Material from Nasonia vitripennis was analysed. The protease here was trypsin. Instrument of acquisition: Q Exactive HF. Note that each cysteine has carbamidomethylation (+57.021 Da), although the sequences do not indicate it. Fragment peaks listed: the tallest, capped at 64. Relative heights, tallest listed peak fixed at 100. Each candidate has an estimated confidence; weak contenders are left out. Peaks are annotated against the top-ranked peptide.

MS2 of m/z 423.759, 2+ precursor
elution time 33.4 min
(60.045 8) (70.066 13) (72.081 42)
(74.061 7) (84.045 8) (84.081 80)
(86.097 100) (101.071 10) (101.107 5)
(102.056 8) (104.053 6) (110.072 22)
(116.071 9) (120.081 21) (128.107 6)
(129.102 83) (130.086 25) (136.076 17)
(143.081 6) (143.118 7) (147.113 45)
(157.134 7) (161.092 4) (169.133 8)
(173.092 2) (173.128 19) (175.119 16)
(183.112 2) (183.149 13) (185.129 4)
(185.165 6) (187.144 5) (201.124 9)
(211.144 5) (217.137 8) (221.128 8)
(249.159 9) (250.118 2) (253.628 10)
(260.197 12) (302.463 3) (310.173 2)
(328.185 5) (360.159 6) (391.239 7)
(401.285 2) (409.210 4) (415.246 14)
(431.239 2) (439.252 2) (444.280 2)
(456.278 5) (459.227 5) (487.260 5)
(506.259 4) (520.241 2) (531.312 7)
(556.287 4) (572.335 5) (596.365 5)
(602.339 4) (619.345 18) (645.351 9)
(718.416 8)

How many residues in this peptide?
7 amino acid residues.

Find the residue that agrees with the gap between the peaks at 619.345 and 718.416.
Gap of 99.071 observed, consistent with residue mass 99.068 for valine (V).

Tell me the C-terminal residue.
Lysine, K.

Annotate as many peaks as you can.
y1 147.11; y2 260.20; y3 391.24; y4 506.26; y5 619.35; y5++ 310.17; y6 718.42; b4 456.28; y1-H2O 129.10; y1-NH3 130.09; b2-NH3 211.14; b4-NH3 439.25; a1 101.11; precursor-NH3++ 415.25; int VLD 328.19; int LDM 360.16; int VLDM 459.23; imm. V 72.08; imm. K-NH3 84.08; imm. L/I 86.10; imm. M 104.05

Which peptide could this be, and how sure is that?
KVLDMIK (prob. 98%)

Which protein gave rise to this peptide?
Heat shock protein 83 (100114164, A0A7M7G1R4), residues 471 to 477; it is shared, with other genes numbering 1.

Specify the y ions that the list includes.
y1, y2, y3, y4, y5 and y6.

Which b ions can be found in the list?
b4.

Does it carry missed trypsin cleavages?
Missed cleavage count: 1; located after K1.